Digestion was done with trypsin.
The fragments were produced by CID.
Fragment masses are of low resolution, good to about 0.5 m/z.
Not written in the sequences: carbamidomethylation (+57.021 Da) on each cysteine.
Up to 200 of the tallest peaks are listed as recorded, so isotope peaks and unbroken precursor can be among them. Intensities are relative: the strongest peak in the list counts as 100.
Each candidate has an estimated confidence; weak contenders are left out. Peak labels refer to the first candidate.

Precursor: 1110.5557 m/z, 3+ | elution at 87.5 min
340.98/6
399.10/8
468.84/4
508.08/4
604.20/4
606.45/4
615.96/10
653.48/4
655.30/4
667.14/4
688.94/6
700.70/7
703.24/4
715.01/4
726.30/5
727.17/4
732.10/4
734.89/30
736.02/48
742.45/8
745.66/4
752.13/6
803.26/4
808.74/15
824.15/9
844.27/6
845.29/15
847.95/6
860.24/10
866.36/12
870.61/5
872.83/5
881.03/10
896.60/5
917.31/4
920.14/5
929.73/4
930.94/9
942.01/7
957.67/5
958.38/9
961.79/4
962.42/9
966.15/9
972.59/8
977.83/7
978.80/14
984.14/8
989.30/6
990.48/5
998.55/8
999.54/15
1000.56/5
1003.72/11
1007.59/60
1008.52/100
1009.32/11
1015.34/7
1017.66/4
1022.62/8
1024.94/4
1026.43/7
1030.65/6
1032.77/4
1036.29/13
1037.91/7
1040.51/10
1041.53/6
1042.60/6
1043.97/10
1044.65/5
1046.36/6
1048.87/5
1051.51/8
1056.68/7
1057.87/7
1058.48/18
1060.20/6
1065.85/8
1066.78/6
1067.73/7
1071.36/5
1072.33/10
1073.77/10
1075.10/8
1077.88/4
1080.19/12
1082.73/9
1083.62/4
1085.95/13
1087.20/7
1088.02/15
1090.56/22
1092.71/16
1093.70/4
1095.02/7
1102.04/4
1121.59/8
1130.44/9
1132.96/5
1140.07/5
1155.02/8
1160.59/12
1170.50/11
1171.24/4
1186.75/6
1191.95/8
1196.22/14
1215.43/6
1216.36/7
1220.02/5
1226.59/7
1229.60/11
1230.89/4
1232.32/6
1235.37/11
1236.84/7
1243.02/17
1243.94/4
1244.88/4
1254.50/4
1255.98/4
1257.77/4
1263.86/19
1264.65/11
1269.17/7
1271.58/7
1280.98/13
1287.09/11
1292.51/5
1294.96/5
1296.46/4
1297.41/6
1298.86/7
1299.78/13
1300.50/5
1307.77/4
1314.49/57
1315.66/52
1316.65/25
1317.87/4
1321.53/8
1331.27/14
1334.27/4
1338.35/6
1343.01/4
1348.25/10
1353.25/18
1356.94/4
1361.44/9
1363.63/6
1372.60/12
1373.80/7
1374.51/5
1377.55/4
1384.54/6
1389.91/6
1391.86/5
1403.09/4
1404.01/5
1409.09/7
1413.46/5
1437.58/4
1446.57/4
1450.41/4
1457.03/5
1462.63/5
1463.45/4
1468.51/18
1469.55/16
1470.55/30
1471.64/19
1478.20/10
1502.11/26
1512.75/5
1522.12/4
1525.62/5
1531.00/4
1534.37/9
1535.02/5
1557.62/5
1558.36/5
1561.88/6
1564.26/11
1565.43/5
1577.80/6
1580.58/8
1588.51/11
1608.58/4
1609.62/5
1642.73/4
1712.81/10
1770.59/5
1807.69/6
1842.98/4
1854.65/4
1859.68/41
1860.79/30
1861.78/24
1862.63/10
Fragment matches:
845.29  y7
958.38  y8
1160.59  y10
1372.60  y12
808.74  y14²⁺
866.36  y15²⁺
1007.59  y17²⁺
1121.59  y19²⁺
1235.37  y21²⁺
824.15  y21³⁺
1263.86  y22²⁺
881.03  y23³⁺
1502.11  y26²⁺
1215.43  b11
1314.49  b12
1712.81  b15
1859.68  b16
978.80  b17²⁺
1243.02  b22²⁺
1534.37  b27²⁺
1315.66  b12 iso1
1373.80  y12 iso1
1860.79  b16 iso1
Best candidate: VVQCSDLGLDKVPWDFPPDTTLLDLQNN[Deamidated]K picked at isotope +1
Reliability: favoured, 65%
Other contenders: VVQ[Deamidated]CSDLGLDKVPWDFPPDTTLLDLQNNK picked at isotope +1 (outside chance, 10%); VVQ[Deamidated]CSDLGLDKVPWDFPPDTTLLDLQ[Deamidated]NNK (outside chance, 5%); VVQ[Deamidated]CSDLGLDKVPWDFPPDTTLLDLQNN[Deamidated]K (outside chance, 5%)
Observed mass: 3328.645 Da (M+1 peak)